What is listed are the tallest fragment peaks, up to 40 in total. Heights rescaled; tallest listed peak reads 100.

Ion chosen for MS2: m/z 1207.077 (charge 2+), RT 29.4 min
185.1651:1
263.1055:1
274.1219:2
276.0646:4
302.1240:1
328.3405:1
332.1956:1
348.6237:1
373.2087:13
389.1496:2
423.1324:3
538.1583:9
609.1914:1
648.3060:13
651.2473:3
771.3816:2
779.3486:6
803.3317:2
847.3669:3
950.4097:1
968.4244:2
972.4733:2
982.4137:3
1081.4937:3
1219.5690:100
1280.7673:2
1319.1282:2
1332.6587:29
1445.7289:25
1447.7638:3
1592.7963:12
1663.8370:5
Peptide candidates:
* VLC[+57.0215]DFDAFLLPETLMSGMPEK	90%
Modifications: carbamidomethylation on C3; Calculated mass: 2412.1415 Da; Bond coverage: 8 of 20; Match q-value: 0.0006; Taxon: Helicobacter pylori
Interpreted peaks: 185.1651 a2+; 274.1219 internal LC[+57.0215]; 276.0646 internal C[+57.0215]D; 332.1956 internal AFL; 373.2087 y3+; 389.1496 internal LC[+57.0215]D; 423.1324 internal C[+57.0215]DF; 538.1583 internal C[+57.0215]DFD; 648.3060 y6+; 779.3486 y7+; 803.3317 b7-H2O+; 950.4097 b8-H2O+; 968.4244 b8+; 1081.4937 b9+; 1219.5690 y11+; 1332.6587 y12+; 1445.7289 y13+; 1592.7963 y14+; 1663.8370 y15+

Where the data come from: Experimental condition: organism: Helicobacter pylori. Proteins were digested with trypsin.